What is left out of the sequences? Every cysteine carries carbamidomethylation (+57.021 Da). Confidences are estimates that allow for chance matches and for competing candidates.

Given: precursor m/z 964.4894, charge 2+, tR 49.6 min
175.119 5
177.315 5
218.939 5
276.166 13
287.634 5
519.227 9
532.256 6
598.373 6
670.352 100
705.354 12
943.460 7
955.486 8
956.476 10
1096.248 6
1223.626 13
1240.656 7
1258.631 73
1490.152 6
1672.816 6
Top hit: VRGELDPVLEDNSVETR
Est. probability: 0.90
Competing matches: none in contention
Chemical formula: C80H134N24O31
Calculated mass: 1926.9647 Da
Share of listed intensity explained: 76%
Cleavages seen: 5 of 16
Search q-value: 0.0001
Taxon: Mus musculus
Neutral mass: 1926.964 Da
Order not fixed by the main ion series: V1-R2, G3-D6, P7-D11, N12-E15
What each peak is: 175.119 y1 | 276.166 y2 | 670.352 b6 | 705.354 y6 | 955.486 precursor-H2O++ | 1223.626 b11 | 1258.631 y11 | 1672.816 y15

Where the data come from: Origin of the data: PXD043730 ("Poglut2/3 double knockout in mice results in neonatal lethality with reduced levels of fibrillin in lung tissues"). Sample source (organism): Mus musculus. Proteins were cut into peptides with trypsin. How were the spectra acquired? On Q Exactive, using HCD.